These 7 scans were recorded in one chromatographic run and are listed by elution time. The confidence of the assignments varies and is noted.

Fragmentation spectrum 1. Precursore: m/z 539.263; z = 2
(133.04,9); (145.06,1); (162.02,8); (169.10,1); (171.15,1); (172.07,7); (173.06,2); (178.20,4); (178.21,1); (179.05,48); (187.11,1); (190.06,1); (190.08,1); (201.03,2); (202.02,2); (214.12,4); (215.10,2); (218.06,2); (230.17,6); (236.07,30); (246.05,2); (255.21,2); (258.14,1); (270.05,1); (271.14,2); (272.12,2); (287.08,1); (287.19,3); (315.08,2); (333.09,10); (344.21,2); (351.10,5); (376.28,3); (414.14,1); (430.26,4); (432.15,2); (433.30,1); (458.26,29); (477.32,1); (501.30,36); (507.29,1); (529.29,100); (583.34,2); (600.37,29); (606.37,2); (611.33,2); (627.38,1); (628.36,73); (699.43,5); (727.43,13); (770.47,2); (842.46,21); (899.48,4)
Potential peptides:
- (tmt)-GGNAVVDGC(cam) [99%]
Cleavages seen: 8 of 8
Termini: one end was not made by the enzyme
Order not shown by the fragments: none
Interpreted peaks: 179.05 is y1, 236.07 is y2, 351.10 is y3, 287.19 is b1, 344.21 is b2, 458.26 is b3, 529.29 is b4, 628.36 is b5, 727.43 is b6, 842.46 is b7, 899.48 is b8, 218.06 is y2-18, 333.09 is y3-18, 432.15 is y4-18, 611.33 is b5-17, 430.26 is a3, 501.30 is a4, 600.37 is a5, 699.43 is a6, 145.06 is internal-DG-28, 172.07 is internal-GN, 173.06 is internal-DG, 187.11 is internal-VD-28, 215.10 is internal-VD, 272.12 is internal-VDG, 133.04 is imm. C(cam), 230.17 is cleaved tag

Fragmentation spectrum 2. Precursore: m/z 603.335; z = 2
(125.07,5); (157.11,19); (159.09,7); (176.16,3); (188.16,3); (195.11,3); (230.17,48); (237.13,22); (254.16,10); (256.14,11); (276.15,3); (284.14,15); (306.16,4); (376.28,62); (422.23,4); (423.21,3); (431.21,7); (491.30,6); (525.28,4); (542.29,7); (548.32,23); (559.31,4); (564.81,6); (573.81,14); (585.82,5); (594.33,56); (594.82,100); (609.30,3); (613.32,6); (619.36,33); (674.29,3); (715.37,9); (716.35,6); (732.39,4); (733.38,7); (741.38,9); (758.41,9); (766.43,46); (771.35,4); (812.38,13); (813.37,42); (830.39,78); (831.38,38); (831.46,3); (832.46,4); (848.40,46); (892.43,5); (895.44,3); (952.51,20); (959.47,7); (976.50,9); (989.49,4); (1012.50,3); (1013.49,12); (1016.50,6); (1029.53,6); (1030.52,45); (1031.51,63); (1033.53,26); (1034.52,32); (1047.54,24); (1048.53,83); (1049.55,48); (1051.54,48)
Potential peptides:
- RPWFAGDK(tmt) [99%]
Cleavages seen: 7 of 7
Order not shown by the fragments: none
Interpreted peaks: 376.28 is y1, 491.30 is y2, 548.32 is y3, 619.36 is y4, 766.43 is y5, 952.51 is y6, 525.28 is y7^2+, 254.16 is b2, 715.37 is b6, 830.39 is b7, 237.13 is b2-17, 422.23 is b3-18, 423.21 is b3-17, 812.38 is b7-18, 813.37 is b7-17, 594.33 is parent-18^2+, 594.82 is parent-17^2+, 256.14 is internal-PW-28, 284.14 is internal-PW, 431.21 is internal-PWF, 674.29 is internal-PWFAGD, 159.09 is imm. W, 230.17 is cleaved tag

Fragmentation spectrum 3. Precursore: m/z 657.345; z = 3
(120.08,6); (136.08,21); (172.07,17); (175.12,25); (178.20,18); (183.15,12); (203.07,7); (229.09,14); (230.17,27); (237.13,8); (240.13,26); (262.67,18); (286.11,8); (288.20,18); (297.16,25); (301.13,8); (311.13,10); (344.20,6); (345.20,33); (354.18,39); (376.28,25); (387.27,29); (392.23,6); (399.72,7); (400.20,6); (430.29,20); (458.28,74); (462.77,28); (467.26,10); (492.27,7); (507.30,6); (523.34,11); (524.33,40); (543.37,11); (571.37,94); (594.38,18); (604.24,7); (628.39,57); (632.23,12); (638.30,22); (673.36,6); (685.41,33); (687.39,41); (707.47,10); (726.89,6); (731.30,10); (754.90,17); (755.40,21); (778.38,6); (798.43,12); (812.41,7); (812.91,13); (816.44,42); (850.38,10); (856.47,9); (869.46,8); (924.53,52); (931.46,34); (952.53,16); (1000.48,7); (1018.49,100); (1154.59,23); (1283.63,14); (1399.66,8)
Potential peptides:
- (tmt)-DILGGN(-nh3)GISDEYHVIR [50%]
Interpreted peaks: 175.12 is y1, 288.20 is y2, 387.27 is y3, 524.33 is y4, 262.67 is y4^2+, 687.39 is y5, 344.20 is y5^2+, 816.44 is y6, 931.46 is y7, 1018.49 is y8, 1399.66 is y13, 345.20 is b1, 458.28 is b2, 571.37 is b3, 628.39 is b4, 685.41 is b5, 952.53 is b8, 1154.59 is b10, 1283.63 is b11, 507.30 is y4-17, 798.43 is y6-18, 399.72 is y6-18^2+, 1000.48 is y8-18, 430.29 is a2, 543.37 is a3, 924.53 is a8, 203.07 is internal-SD, 237.13 is internal-HV, 301.13 is internal-YH, 400.20 is internal-YHV, 136.08 is imm. Y, 230.17 is cleaved tag

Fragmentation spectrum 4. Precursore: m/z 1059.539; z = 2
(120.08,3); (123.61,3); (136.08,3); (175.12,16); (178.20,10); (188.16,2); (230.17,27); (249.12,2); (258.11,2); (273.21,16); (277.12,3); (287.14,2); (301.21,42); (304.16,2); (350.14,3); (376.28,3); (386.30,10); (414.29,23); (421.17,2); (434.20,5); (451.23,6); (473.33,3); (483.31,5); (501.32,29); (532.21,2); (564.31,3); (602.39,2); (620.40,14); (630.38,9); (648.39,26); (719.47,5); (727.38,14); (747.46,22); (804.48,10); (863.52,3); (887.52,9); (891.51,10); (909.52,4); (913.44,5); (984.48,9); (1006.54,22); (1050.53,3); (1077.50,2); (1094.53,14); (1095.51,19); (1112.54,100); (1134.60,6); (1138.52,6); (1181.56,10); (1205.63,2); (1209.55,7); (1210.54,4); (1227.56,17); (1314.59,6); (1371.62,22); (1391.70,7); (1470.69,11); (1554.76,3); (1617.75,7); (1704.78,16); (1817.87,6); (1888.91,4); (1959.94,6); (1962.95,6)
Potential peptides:
- (tmt)-AISFVGSN(deam)QAGEYIFER [99%]
Cleavages seen: 15 of 16
Order not shown by the fragments: G11-E12
Interpreted peaks: 175.12 is y1, 304.16 is y2, 451.23 is y3, 564.31 is y4, 727.38 is y5, 913.44 is y7, 984.48 is y8, 1112.54 is y9, 1227.56 is y10, 1314.59 is y11, 1371.62 is y12, 1470.69 is y13, 1617.75 is y14, 1704.78 is y15, 1817.87 is y16, 301.21 is b1, 414.29 is b2, 501.32 is b3, 648.39 is b4, 747.46 is b5, 804.48 is b6, 891.51 is b7, 1006.54 is b8, 1134.60 is b9, 1205.63 is b10, 1391.70 is b12, 1554.76 is b13, 287.14 is y2-17, 434.20 is y3-17, 1094.53 is y9-18, 1095.51 is y9-17, 1209.55 is y10-18, 1210.54 is y10-17, 483.31 is b3-18, 630.38 is b4-18, 273.21 is a1, 386.30 is a2, 473.33 is a3, 620.40 is a4, 719.47 is a5, 863.52 is a7, 1050.53 is parent-18^2+, 249.12 is internal-FE-28, 258.11 is internal-AGE, 277.12 is internal-FE, 350.14 is internal-GEY, 421.17 is internal-AGEY, 120.08 is imm. F, 136.08 is imm. Y, 230.17 is cleaved tag

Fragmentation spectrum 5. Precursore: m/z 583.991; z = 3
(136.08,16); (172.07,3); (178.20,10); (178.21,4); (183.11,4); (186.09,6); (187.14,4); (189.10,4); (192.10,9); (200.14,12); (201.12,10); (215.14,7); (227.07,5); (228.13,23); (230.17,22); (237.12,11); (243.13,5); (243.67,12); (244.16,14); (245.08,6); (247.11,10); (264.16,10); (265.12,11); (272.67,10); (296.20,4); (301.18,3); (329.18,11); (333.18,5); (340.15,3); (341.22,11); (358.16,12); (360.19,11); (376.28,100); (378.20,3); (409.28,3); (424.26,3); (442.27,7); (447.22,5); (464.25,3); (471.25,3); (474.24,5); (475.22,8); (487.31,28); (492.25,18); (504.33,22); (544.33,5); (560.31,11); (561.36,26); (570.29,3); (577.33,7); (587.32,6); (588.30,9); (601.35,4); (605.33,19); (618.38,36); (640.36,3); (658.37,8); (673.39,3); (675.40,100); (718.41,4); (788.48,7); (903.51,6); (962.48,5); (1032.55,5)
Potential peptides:
- YTLNILEDIGGGQK(tmt) [99%]
Cleavages seen: 12 of 13
Order not shown by the fragments: Y1-T2
Interpreted peaks: 376.28 is y1, 504.33 is y2, 561.36 is y3, 618.38 is y4, 675.40 is y5, 788.48 is y6, 903.51 is y7, 1032.55 is y8, 265.12 is b2, 378.20 is b3, 492.25 is b4, 605.33 is b5, 718.41 is b6, 962.48 is b8, 487.31 is y2-17, 244.16 is y2-17^2+, 544.33 is y3-17, 272.67 is y3-17^2+, 601.35 is y4-17, 301.18 is y4-17^2+, 658.37 is y5-17, 247.11 is b2-18, 360.19 is b3-18, 474.24 is b4-18, 475.22 is b4-17, 587.32 is b5-18, 588.30 is b5-17, 237.12 is a2, 464.25 is a4, 577.33 is a5, 172.07 is internal-GGG, 186.09 is internal-GQ, 187.14 is internal-TL-28, 200.14 is internal-LN-28, 215.14 is internal-TL, 227.07 is internal-ED-18, 228.13 is internal-LN, 243.13 is internal-LE, 245.08 is internal-ED, 329.18 is internal-TLN, 340.15 is internal-LED-18, 341.22 is internal-LNI, 358.16 is internal-LED, 442.27 is internal-TLNI, 471.25 is internal-ILED, 136.08 is imm. Y, 230.17 is cleaved tag

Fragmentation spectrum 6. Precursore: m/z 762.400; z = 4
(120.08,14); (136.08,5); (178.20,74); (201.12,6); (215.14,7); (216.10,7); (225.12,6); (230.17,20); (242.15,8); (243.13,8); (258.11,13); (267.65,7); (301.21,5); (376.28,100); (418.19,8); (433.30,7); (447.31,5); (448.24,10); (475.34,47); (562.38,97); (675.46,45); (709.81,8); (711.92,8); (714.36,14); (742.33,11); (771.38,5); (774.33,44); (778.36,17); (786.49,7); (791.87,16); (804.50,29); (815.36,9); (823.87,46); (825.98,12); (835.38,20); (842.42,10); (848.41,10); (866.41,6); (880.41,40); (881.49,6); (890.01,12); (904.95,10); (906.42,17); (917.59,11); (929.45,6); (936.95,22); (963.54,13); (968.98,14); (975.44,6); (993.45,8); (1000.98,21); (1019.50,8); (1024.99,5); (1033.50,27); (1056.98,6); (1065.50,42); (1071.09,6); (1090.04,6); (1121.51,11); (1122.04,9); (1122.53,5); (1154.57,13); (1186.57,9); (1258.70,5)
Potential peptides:
- (tmt)-AM(ox)SQDGASQFQEVILQELELSVK(tmt), carrying a sodium ion in place of a proton (+21.982 Da) at an undetermined site [90%]
Interpreted peaks: 376.28 is y1, 475.34 is y2, 562.38 is y3, 675.46 is y4, 804.50 is y5, 917.59 is y6, 825.98 is y12^2+, 890.01 is y13^2+, 963.54 is y14^2+, 1071.09 is y16^2+, 301.21 is b1, 448.24 is b2, 778.36 is b5, 835.38 is b6, 906.42 is b7, 993.45 is b8, 1121.51 is b9, 786.49 is y5-18, 881.49 is y13-17^2+, 714.36 is b5-64, 771.38 is b6-64, 842.42 is b7-64, 929.45 is b8-64, 975.44 is b8-18, 201.12 is internal-LS, 215.14 is internal-EL-28, 216.10 is internal-SQ, 225.12 is internal-EL-18, 242.15 is internal-LQ, 243.13 is internal-EL, 258.11 is internal-QE, 120.08 is imm. F, 230.17 is cleaved tag

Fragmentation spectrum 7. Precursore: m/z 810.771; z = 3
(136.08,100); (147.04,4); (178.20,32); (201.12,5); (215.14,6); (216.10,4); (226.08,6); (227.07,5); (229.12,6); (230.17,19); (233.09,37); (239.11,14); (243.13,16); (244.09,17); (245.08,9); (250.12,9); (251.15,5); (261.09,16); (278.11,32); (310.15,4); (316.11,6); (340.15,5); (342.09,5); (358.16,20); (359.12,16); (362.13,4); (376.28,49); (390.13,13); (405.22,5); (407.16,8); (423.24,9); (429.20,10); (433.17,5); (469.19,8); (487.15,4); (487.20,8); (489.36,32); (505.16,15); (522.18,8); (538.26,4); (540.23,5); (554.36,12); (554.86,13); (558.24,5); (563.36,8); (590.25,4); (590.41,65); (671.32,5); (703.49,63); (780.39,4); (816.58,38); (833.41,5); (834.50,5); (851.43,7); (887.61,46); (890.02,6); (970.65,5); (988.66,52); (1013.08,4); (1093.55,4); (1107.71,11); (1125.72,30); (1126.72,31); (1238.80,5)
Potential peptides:
- YNEDLELEDAIHTAILTLK(tmt) [99%]
Cleavages seen: 12 of 18
Order not shown by the fragments: Y1-N2, L5-A10
Interpreted peaks: 376.28 is y1, 489.36 is y2, 590.41 is y3, 703.49 is y4, 816.58 is y5, 887.61 is y6, 988.66 is y7, 1125.72 is y8, 563.36 is y8^2+, 1238.80 is y9, 278.11 is b2, 407.16 is b3, 522.18 is b4, 970.65 is y7-18, 1107.71 is y8-18, 554.36 is y8-18^2+, 890.02 is y14-17^2+, 261.09 is b2-17, 390.13 is b3-17, 505.16 is b4-17, 250.12 is a2, 201.12 is internal-DL-28, 215.14 is internal-LT, 216.10 is internal-NE-28, 226.08 is internal-NE-18, 227.07 is internal-ED-18, 229.12 is internal-DL, 239.11 is internal-HT, 243.13 is internal-LE, 244.09 is internal-NE, 245.08 is internal-ED, 251.15 is internal-IH, 310.15 is internal-HTA, 316.11 is internal-EDA, 340.15 is internal-EDL-18, 358.16 is internal-EDL, 359.12 is internal-NED, 423.24 is internal-AIHT, 429.20 is internal-LEDA, 487.20 is internal-EDLE, 136.08 is imm. Y, 230.17 is cleaved tag, 554.86 is y8-18^2+ M+1, 1126.72 is y8 M+1

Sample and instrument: The specimen is from Mus musculus. Digestion protease: trypsin. Peptides were fragmented with HCD and the spectra were recorded on Orbitrap Fusion Lumos.